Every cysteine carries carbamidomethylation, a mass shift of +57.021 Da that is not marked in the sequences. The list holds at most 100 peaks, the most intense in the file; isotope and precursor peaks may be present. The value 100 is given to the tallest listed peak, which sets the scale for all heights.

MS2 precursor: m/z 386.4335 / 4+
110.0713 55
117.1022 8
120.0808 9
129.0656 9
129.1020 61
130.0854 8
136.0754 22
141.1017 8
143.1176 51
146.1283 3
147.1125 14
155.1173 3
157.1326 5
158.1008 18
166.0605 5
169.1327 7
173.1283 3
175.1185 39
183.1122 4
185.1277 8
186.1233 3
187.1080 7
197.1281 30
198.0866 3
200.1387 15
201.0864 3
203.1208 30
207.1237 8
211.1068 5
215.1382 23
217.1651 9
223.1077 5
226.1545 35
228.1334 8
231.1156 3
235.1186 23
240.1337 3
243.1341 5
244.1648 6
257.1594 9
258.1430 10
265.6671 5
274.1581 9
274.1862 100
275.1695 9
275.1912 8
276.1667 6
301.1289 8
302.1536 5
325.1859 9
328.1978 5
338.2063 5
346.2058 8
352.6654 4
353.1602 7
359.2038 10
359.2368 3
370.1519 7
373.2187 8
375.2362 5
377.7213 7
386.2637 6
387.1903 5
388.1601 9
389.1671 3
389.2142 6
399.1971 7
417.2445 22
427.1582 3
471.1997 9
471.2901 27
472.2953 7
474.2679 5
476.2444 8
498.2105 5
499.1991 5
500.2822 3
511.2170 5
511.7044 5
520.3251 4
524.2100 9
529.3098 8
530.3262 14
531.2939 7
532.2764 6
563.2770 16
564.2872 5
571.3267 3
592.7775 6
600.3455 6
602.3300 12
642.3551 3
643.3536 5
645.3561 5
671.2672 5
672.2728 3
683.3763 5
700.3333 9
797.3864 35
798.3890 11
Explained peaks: 175.1185 y1 +R | 274.1862 y2 +V | 389.2142 y3 +D | 476.2444 y4 +S | 563.2770 y5 +S | 700.3333 y6 +H | 797.3864 y7 +P | 399.1971 y7(2+) | 592.7775 y10(2+) +SYH | 231.1156 b2 +MV | 257.1594 y2-NH3 | 203.1208 a2 | 370.1519 int SYH-H2O | 388.1601 int SYH | 389.1671 int SSDV | 427.1582 int HSSD | 524.2100 int PHSSD | 110.0713 immonium H | 136.0754 immonium Y | 275.1912 y2+i | 798.3890 y7+i
First choice: MVQSYHPHSSDVR
Conf.: 0.99
Other possibilities: n/a
Modifications: none
Elemental formula: C65H99N21O21S
Matched intensity: 35%
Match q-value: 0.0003
Source protein: WD repeat-containing protein 47 (WDR47, O94967)
Organism: Homo sapiens
Neutral mass: 1541.705 Da
Residues the ladder does not order: M1-V2, S4-H6

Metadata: Source organism: Homo sapiens. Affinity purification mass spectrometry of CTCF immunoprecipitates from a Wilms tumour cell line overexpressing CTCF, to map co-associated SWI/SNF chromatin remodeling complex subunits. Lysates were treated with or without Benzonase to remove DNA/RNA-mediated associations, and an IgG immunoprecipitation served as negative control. Lysates (±Benzonase) immunoprecipitated with anti-CTCF or IgG, protein A magnetic beads, on-bead reduction, alkylation and trypsin digestion; nanoLC C18 on Q Exactive, positive mode, data-dependent top 5 HCD; searched against SWI/SNF subunit database. Conditions of this sample: strain: WiT49; material: cell lysate immunoprecipitate; genotype: CTCF overexpression; treatment: anti-CTCF immunoprecipitation; lysate pretreatment: Benzonase. Protease for the digest: trypsin. The peptide ions were fragmented by HCD; the mass spectrometer was Q Exactive HF.